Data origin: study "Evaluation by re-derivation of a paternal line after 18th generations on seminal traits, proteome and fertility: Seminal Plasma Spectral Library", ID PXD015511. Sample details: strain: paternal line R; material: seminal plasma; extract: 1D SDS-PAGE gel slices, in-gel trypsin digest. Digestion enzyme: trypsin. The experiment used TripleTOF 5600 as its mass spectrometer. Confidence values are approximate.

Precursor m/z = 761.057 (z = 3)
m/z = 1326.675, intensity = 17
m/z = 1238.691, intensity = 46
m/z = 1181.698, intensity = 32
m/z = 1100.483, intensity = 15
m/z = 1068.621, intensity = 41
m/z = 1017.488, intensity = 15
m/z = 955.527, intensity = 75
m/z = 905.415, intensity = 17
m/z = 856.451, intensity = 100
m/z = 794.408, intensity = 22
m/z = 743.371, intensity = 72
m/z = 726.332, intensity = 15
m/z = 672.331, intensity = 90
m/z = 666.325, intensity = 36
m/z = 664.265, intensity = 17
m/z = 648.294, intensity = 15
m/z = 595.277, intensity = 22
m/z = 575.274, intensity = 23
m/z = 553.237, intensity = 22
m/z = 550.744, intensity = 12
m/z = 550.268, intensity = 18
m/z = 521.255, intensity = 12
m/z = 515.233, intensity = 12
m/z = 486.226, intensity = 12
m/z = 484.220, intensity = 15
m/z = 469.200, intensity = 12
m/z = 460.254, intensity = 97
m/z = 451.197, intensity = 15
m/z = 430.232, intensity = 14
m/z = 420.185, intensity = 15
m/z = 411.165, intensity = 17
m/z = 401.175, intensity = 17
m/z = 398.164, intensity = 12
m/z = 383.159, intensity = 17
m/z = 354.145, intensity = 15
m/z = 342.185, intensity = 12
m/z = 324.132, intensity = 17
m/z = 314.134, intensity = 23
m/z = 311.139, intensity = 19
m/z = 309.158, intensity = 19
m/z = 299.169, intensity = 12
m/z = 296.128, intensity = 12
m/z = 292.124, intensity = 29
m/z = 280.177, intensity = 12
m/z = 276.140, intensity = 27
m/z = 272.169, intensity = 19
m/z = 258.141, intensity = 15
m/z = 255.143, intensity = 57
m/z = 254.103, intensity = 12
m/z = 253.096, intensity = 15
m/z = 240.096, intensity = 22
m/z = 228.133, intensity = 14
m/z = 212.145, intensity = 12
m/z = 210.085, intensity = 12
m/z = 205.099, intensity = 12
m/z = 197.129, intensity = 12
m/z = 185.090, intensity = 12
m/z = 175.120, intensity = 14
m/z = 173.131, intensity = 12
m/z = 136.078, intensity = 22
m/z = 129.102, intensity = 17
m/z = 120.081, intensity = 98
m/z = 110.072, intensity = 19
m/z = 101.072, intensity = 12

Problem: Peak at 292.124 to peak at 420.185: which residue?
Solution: Subtraction gives 128.061, which matches the residue mass of glutamine (Q) (128.059).

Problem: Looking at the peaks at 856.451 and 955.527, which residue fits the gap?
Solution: It works out to 99.076, which fits valine (V) (residue mass 99.068).

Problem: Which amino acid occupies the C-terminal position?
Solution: Arginine, written R.

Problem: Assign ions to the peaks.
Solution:
- y1 +R, 175.120
- y2 +P, 272.169
- y4 +TS, 460.254
- y5 +D, 575.274
- y6 +P, 672.331
- y7 +A, 743.371
- y8 +I, 856.451
- y9 +V, 955.527
- y10 +I, 1068.621
- y11 +L, 1181.698
- y12 +G, 1238.691
- b3 +SGF, 292.124
- b4 +Q, 420.185
- b11, 1100.483
- b11^2, 550.744
- y2-17, 255.143
- y7-17, 726.332
- internal-GF, 205.099
- internal-PDT, 314.134
- internal-EHG, 324.132
- internal-SEH, 354.145
- internal-SEHG, 411.165
- imm Q, 101.072
- imm H, 110.072
- imm F, 120.081

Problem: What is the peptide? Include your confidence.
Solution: SGFQQAASEHGLIVIAPDTSPR (99%)

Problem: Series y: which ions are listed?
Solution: y1, y2, y4, y5, y6, y7, y8, y9, y10, y11 and y12.

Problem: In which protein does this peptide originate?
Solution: S-formylglutathione hydrolase (ESD, A0A5F9CIR3), residues 131 to 152 (not unique: other genes encoding it, 1).

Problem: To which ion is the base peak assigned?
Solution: That's y8 at m/z 856.451, in other words the last 8 residues (IAPDTSPR), charge 1+.